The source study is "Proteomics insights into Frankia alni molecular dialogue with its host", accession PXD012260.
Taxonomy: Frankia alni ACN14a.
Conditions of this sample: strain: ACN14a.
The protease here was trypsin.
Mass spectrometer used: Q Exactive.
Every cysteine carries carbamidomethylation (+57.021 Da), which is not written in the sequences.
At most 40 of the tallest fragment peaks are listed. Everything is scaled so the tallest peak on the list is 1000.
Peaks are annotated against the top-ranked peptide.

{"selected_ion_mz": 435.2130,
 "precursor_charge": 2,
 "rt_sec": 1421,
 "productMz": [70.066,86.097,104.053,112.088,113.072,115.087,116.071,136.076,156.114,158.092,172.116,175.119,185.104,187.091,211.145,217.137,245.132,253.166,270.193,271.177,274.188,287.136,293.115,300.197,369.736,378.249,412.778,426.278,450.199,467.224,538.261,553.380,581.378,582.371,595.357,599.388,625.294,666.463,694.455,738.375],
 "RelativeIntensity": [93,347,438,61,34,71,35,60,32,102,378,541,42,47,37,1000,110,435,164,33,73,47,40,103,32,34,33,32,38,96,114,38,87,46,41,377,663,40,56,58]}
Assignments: y1 +R at 175.119, y3 +YE at 467.224, y4 +A at 538.261, y5 +S at 625.294, y6 +L at 738.375, b2 +ML at 245.132, y1-NH3 at 158.092, y2-NH3 at 287.136, y3-NH3 at 450.199, a2 at 217.137, int. YE at 293.115, L/I immonium at 86.097, M immonium at 104.053, R-NH3 immonium at 112.088, Y immonium at 136.076
Hits:
#1 MLSAYER [0.99]
Formula: C37H60N10O12S; Theoretical neutral mass: 868.4113 Da; Precursor error: +0.2 ppm; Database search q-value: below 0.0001; Taxon: Frankia alni; Precursor neutral mass: 868.411 Da